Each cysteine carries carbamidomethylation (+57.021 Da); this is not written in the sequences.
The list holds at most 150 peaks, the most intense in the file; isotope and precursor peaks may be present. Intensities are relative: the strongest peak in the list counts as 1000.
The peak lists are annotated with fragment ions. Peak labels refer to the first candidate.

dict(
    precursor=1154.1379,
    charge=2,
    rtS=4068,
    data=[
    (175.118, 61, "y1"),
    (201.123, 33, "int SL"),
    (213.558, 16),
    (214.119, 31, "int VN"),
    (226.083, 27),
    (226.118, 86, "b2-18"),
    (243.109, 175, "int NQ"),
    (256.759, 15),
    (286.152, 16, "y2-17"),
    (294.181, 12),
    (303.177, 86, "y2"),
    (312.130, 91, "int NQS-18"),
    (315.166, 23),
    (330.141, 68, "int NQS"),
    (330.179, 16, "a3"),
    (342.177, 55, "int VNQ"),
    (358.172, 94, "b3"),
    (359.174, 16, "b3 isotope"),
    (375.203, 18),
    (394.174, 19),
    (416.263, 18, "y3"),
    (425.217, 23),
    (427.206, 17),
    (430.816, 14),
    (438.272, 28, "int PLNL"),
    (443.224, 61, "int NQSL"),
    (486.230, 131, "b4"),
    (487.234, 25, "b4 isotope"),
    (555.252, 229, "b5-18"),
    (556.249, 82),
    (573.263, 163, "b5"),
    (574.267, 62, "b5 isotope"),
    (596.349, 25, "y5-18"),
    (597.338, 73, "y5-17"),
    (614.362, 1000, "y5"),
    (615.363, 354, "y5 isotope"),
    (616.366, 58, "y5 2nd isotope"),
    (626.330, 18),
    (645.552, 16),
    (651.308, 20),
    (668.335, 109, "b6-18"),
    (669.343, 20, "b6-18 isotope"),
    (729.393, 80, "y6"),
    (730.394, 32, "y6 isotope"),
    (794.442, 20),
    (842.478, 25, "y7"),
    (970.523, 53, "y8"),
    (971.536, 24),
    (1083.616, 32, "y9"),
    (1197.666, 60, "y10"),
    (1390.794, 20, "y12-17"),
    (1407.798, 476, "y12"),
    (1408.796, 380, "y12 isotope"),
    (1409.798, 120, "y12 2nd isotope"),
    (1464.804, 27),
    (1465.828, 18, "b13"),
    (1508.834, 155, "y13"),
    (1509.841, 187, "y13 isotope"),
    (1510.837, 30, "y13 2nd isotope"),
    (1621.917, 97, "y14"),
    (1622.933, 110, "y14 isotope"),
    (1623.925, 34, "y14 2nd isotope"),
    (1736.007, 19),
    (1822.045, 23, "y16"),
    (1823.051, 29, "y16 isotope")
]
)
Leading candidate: [Carbamyl]-TVNQSLLTPLNLQIDPTIQR, confident, 99%
Modifications: carbamylation on the N-terminus
Elemental formula: C100H171N29O33
Mass error: +0.8 ppm
Intensity explained: 93%
Measured neutral mass: 2306.261 Da
Order not fixed by the main ion series: T1-N3, P9-L10, P16-T17

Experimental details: Sample: Homo sapiens. Recorded for this sample: material: lung tissue; clinical group: lung squamous cell carcinoma tumor; method: label-free LC-MS/MS, Q Exactive, basic reversed-phase fractionation; fraction: bRPLC fraction 12. MS/MS fragmentation: HCD.